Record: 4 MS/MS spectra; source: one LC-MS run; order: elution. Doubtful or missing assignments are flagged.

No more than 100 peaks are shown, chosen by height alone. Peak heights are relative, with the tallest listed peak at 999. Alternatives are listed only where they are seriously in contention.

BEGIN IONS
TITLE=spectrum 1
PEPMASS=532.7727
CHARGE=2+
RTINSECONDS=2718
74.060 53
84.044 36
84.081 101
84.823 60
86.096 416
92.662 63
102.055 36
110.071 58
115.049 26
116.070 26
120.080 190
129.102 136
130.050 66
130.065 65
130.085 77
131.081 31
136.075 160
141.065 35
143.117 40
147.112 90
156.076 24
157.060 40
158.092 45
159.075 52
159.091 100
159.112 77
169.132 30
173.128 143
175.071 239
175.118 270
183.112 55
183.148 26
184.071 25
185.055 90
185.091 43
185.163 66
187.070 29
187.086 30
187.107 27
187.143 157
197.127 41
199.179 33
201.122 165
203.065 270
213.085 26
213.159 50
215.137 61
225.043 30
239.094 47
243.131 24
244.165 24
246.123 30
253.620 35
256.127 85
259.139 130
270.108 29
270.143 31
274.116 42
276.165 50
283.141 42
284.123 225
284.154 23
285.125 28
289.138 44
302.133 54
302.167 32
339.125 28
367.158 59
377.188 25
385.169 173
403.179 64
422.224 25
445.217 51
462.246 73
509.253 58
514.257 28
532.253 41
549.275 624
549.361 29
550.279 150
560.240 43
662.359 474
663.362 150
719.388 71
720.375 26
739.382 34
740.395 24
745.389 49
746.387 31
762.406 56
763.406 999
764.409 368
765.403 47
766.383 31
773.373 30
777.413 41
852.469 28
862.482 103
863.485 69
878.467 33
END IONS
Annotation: y1+ at 147.112; y6+ at 763.406; y7+ at 862.482; b2+ at 203.065; b3+ at 302.133; y1-H2O+ at 129.102; y1-NH3+ at 130.085; b2-H2O+ at 185.055; b3-H2O+ at 284.123; a2+ at 175.071; imm. T at 74.060; imm. K-NH3 at 84.081; imm. L/I at 86.096; b3-H2O+ 13C at 285.125; y6+ 13C at 764.409; y7+ 13C at 863.485
First choice: SDVDLMRTK - likely

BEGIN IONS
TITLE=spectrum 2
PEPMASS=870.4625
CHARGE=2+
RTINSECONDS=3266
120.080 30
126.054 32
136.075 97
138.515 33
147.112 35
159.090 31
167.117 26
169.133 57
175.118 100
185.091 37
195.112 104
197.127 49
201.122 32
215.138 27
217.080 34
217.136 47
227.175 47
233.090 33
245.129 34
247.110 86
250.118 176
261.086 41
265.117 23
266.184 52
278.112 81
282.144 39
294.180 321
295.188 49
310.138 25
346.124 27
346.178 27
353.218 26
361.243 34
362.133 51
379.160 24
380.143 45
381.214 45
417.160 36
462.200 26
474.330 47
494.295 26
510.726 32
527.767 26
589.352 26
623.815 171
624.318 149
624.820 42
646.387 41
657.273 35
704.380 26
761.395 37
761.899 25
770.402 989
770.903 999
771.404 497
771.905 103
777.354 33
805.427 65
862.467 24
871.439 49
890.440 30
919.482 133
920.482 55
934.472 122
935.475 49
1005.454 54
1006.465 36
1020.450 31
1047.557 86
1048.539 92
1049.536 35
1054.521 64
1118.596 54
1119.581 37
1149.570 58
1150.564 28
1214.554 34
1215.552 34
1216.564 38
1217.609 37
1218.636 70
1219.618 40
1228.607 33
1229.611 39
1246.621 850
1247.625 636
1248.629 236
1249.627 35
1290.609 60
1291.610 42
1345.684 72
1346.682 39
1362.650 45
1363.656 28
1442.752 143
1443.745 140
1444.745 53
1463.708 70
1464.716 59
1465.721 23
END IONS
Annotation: y1+ at 175.118; y6+ at 646.387; y8+ at 862.467; y9+ at 919.482; y11+ at 1149.570; y12+ at 1246.621; y12++ at 623.815; y13+ at 1345.684; y14+ at 1442.752; y15++ at 770.402; b2+ at 201.122; b5+ at 494.295; y12-H2O+ at 1228.607; y15-H2O++ at 761.395; int PP-CO at 167.117; int PV-CO at 169.133; int SP at 185.091; int PP at 195.112; int PV at 197.127; int SE at 217.080; int SPP at 282.144; int PPV at 294.180; int SPPV at 381.214; y12++ 13C at 624.318; y12++ 13C2 at 624.820; y15-H2O++ 13C at 761.899; y15++ 13C at 770.903; y15++ 13C2 at 771.404; y15++ 13C3 at 771.905; y9+ 13C at 920.482; y11+ 13C at 1150.564; y12-H2O+ 13C at 1229.611; y12+ 13C at 1247.625; y12+ 13C2 at 1248.629; y12+ 13C3 at 1249.627; y13+ 13C at 1346.682; y14+ 13C at 1443.745; y14+ 13C2 at 1444.745
First choice: ISPPVPTEGSESSLALR - near certain

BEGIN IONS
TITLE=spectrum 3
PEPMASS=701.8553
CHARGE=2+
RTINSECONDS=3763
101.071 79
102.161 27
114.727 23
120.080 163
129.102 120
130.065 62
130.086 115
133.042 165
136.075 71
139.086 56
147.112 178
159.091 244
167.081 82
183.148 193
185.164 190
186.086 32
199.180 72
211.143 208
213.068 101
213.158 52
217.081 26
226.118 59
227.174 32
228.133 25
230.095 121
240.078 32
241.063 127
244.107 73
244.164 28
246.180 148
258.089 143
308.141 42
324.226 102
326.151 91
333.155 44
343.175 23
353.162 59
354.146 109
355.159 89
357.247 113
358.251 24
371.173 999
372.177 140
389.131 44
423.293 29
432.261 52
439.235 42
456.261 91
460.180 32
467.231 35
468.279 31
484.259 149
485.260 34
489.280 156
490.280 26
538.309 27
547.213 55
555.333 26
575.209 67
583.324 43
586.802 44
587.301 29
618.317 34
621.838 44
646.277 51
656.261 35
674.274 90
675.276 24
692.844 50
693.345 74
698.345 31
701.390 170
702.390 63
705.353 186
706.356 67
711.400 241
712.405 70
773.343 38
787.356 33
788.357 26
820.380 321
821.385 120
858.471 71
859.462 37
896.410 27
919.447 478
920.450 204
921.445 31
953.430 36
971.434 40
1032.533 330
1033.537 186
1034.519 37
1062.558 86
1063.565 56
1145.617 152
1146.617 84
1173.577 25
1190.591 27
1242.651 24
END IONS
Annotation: y1+ at 147.112; y2+ at 246.180; y3+ at 432.261; y4+ at 489.280; y5+ at 618.317; y6+ at 705.353; y7+ at 820.380; y8+ at 919.447; y9+ at 1032.533; y10+ at 1145.617; y11++ at 621.838; b2+ at 258.089; b3+ at 371.173; b4+ at 484.259; b5+ at 583.324; b6+ at 698.345; b9+ at 971.434; y1-H2O+ at 129.102; y1-NH3+ at 130.086; b2-H2O+ at 240.078; b3-H2O+ at 353.162; b8-H2O+ at 896.410; b9-H2O+ at 953.430; a1+ at 133.042; a2+ at 230.095; a3+ at 343.175; a4+ at 456.261; a5+ at 555.333; precursor-H2O++ at 692.844; precursor-NH3++ at 693.345; int PL-CO at 183.148; int LV-CO at 185.164; int LL-CO at 199.180; int PL at 211.143; int LV at 213.158; int SE at 217.081; int LL at 227.174; int GW at 244.107; int PLL at 324.226; int DSEG at 389.131; int PLLV at 423.293; int SEGW at 460.180; imm. W at 159.091; b3+ 13C at 372.177; b4+ 13C at 485.260; y4+ 13C at 490.280; y6+ 13C at 706.356; y7+ 13C at 821.385; y8+ 13C at 920.450; y8+ 13C2 at 921.445; y9+ 13C at 1033.537; y10+ 13C at 1146.617
First choice: C[Carbamidomethyl]PLLVDSEGWVK - near certain

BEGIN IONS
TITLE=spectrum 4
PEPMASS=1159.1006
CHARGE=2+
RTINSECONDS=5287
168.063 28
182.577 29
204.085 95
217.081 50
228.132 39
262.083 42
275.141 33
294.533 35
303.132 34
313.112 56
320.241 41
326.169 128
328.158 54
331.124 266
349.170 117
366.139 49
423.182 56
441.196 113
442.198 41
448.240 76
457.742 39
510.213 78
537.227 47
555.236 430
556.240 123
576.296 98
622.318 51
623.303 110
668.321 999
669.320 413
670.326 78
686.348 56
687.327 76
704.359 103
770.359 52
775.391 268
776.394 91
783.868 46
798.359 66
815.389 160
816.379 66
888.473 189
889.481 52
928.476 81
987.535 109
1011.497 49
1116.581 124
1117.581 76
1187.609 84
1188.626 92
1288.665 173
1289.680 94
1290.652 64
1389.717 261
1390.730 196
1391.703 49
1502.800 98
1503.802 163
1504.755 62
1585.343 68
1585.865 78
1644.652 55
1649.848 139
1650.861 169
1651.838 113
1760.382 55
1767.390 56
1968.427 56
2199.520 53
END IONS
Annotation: y3+ at 349.170; y4+ at 448.240; y5+ at 576.296; y6+ at 704.359; y7+ at 775.391; y8+ at 888.473; y9+ at 987.535; y10+ at 1116.581; y11+ at 1187.609; y12+ at 1288.665; y13+ at 1389.717; y14+ at 1502.800; y15+ at 1649.848; b3+ at 326.169; b4+ at 441.196; b5+ at 555.236; b6+ at 668.321; b7+ at 815.389; b8+ at 928.476; y6-H2O+ at 686.348; y6-NH3+ at 687.327; b4-H2O+ at 423.182; b5-H2O+ at 537.227; b7-NH3+ at 798.359; b9-H2O+ at 1011.497; int TD at 217.081; int NI at 228.132; int TDN-H2O at 313.112; int AQQ at 328.158; int TDN at 331.124; b4+ 13C at 442.198; b5+ 13C at 556.240; b6+ 13C at 669.320; b6+ 13C2 at 670.326; y7+ 13C at 776.394; y8+ 13C at 889.481; y10+ 13C at 1117.581; y13+ 13C at 1390.730; y14+ 13C at 1503.802; y15+ 13C at 1650.861
First choice: [Gln->pyro-Glu]-QITDNIFLTTAEVIAQQVSDK - near certain

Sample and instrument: The origin of the sample is Homo sapiens. Recorded for this sample: material: saliva. Enzyme used for proteolysis: trypsin. MS instrument: Q Exactive | fragmentation: HCD.